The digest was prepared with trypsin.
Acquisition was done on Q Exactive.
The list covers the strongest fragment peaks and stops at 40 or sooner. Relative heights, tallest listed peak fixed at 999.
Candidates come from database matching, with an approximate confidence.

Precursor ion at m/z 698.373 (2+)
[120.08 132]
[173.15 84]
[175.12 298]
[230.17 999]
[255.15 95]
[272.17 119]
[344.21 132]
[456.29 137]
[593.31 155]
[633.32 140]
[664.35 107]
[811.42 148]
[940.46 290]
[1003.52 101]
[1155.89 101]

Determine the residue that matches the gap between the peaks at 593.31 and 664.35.
Subtraction gives 71.04, which matches the residue mass of alanine (A) (71.04).

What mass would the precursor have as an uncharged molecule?
With 1.00728 as the proton mass, (m/z − 1.00728) × 2 = 1394.731 Da.

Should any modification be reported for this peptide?
Yes, it has a TMT 6/10/11-plex tag on the N-terminus.

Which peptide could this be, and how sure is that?
(+229.16)-YAEAFEALPR
Assignment confidence: high, 99%

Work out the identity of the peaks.
230.17: whole tag
175.12: y1+
940.46: b6+
593.31: b3+
811.42: b5+
456.29: y4+
120.08: imm. F
272.17: y2+
664.35: b4+
1003.52: y9+
255.15: y2-NH3+

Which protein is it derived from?
T-complex protein 1 subunit theta isoform X1 (cct8, A0ACD6B7F7), residues 441 to 450.

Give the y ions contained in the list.
y1, y2, y4 and y9.

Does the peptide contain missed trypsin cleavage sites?
No missed sites.

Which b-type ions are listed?
b3, b4, b5 and b6.